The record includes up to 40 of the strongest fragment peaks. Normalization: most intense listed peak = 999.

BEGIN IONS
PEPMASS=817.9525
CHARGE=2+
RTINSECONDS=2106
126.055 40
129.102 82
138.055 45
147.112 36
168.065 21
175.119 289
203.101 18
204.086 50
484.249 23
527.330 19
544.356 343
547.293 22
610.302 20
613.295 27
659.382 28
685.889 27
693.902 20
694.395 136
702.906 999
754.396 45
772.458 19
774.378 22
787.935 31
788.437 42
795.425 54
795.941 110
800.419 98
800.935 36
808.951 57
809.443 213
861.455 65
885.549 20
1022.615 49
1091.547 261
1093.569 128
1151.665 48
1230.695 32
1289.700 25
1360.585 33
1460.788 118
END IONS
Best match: TEPREHLLDQLKR (prob. 99%)
Mods: none | Molecular formula: C70H119N23O22 | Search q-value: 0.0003 | Observed mass: 1633.890 Da
Marked peaks:
- 175.119: y1
- 544.356: y4
- 659.382: y5
- 772.458: y6
- 885.549: y7
- 1022.615: y8
- 1151.665: y9
- 702.906: y11^2
- 484.249: b4
- 613.295: b5
- 1091.547: b9
- 610.302: b10^2
- 1460.788: b12
- 527.330: y4-NH3
- 693.902: y11-H2O^2
- 694.395: y11-NH3^2
- 203.101: a2
- 808.951: prec-H2O^2
- 809.443: prec-NH3^2

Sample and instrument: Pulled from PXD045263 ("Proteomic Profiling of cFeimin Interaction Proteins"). The biological material was derived from Homo sapiens. Sample details: strain: HSkMC; material: skeletal muscle cells; genotype: overexpression of Flag-tagged cFeimin; treatment: adenoviral infection; bait Flag-cFeimin; time: 48 h differentiation; extract: anti-Flag (DYKDDDK) agarose pull-down; fraction: gel region 75-150 kDa. Cleavage enzyme: trypsin. Acquired on Orbitrap Fusion with HCD.